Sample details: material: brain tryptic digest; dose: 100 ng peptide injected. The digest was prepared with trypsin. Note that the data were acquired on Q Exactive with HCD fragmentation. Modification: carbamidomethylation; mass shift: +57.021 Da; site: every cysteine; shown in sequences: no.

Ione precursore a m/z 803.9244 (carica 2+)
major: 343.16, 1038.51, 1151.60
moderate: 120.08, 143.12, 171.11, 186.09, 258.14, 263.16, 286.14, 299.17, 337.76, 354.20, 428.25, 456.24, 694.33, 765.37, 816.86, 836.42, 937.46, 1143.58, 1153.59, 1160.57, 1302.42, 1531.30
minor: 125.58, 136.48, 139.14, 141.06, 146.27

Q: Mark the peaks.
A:
| m/z | ion |
|---|---|
| 765.37 | y(7) |
| 836.42 | y(8) |
| 937.46 | y(9) |
| 1038.51 | y(10) |
| 1151.60 | y(11) |
| 286.14 | b(3) |
| 343.16 | b(4) |
| 456.24 | b(5) |
| 258.14 | a(3) |
| 428.25 | a(5) |
| 143.12 | int. GL-CO |
| 171.11 | int. GL |

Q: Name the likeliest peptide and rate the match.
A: DGLGILTTAASSMLEK [99%]

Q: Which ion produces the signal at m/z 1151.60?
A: m/z 1151.60 is assigned as y(11), that is, the last 11 residues (LTTAASSMLEK), charge 1+.

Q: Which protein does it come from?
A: Glutamate receptor ionotropic, NMDA 2A (Grin2a, P35436), residues 294 to 309.

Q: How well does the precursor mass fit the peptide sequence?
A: Theory gives m/z 803.9215; the error is then +3.7 ppm.